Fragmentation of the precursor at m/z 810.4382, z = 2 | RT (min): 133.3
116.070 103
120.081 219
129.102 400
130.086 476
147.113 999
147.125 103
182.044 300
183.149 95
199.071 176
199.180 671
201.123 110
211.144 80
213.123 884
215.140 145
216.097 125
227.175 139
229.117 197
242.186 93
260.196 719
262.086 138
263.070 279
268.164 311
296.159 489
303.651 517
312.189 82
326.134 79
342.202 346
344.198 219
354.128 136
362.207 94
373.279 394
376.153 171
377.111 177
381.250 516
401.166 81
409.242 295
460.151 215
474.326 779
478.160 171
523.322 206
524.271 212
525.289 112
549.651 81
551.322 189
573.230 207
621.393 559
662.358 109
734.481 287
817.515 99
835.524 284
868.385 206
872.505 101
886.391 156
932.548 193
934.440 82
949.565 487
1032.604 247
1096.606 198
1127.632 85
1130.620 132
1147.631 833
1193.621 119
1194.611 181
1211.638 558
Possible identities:
- [-17.0265]-QALIDM[+15.9949]NTLFTLLK 99%
Chemical formula: C74H122N16O22S; Theoretical neutral mass: 1618.8640 Da; Intensity explained: 76%; Bonds covered: 11 of 13; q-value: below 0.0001; Taxon: Homo sapiens; Neutral mass: 1618.862 Da; Stretches of unproven order: Q1-L3
Ions assigned:
147.113: y1
1147.631: y10-CH4SO
474.326: y4
260.196: y2
199.180: LI-CO internal
621.393: y5
1211.638: y10
381.250: a4
296.159: b3
949.565: y8
130.086: y1-NH3
129.102: y1-H2O
373.279: y3
342.202: LID internal
268.164: a3
409.242: b4
734.481: y6
835.524: y7
263.070: DM[+15.9949] internal
1032.604: y9-CH4SO
120.081: imm F
344.198: TLF-H2O internal
524.271: b5
868.385: b8-H2O
1096.606: y9
229.117: ID internal
932.548: y8-NH3
1194.611: y10-NH3
377.111: DM[+15.9949]N internal
478.160: DM[+15.9949]NT internal
376.153: IDM[+15.9949] internal
886.391: b8
215.140: TL internal
227.175: LI internal
262.086: M[+15.9949]N internal
216.097: NT internal
1193.621: y10-H2O
201.123: ID-CO internal
817.515: y7-H2O
362.207: TLF internal
242.186: y2-H2O

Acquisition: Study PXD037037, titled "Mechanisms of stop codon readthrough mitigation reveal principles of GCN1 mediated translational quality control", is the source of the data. The study covers Caenorhabditis elegans and Homo sapiens. Enzyme used for proteolysis: trypsin. Instrument: Q Exactive HF (fragmentation by HCD).